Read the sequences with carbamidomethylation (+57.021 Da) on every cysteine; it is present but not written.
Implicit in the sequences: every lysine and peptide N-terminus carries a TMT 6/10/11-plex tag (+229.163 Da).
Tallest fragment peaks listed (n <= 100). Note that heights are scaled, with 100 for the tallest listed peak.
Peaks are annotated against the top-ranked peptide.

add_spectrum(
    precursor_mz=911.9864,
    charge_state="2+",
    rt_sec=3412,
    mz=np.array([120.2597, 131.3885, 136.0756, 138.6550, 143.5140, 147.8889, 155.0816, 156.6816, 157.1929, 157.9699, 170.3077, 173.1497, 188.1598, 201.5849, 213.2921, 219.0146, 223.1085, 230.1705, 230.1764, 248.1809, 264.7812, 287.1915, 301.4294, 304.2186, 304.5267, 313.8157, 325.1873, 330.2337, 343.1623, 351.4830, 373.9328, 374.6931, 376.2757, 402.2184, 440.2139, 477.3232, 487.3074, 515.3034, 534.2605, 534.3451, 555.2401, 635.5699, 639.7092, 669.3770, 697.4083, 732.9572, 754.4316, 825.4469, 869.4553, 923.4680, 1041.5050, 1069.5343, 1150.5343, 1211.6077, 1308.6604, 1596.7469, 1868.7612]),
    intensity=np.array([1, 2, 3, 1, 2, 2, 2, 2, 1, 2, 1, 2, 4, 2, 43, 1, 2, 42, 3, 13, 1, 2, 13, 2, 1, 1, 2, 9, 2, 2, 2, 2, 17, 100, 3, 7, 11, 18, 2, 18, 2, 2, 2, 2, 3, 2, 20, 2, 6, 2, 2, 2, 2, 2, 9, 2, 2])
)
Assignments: y1 = 376.2757, y2 = 477.3232, y3 = 534.3451, y4 = 697.4083, y5 = 754.4316, y6 = 869.4553, y8 = 1041.5050, y10 = 1211.6077, y11 = 1308.6604, b1 = 287.1915, b2 = 402.2184, b3 = 515.3034, b5 = 669.3770, b9 = 1069.5343, a3 = 487.3074, int(PG) = 155.0816, int(PGLG) = 325.1873, int(GLGD) = 343.1623, int(PGLGD) = 440.2139, int(PGLGDD) = 555.2401, imm. Y = 136.0756, tag ion = 230.1705
Interpretation: GDIPGLGDDGYGTK 0.99
Mods: only the fixed ones | Monoisotopic mass: 1821.9514 Da | Precursor mass error: +3.7 ppm | Explained intensity: 68% | Backbone bonds with an ion: 12 of 13 | Protein: Disks large homolog 2 (Dlg2, Q91XM9) | Location: 626-639 | Organism: Mus musculus | Precursor neutral mass: 1821.958 Da | Order not fixed by the main ion series: G7-D8

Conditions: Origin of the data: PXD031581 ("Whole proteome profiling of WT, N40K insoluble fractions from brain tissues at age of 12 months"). This sample is of Mus musculus origin. Recorded for this sample: run type: fraction series; material: hippocampus; time: 12 months of age; extract: RIPA-insoluble fraction (8 M urea, 2% SDS); tmt mix: wild type and N40K transgenic; fraction: 35. Proteins were proteolysed with trypsin. Tandem mass spectra were obtained on Q Exactive HF by means of HCD fragmentation.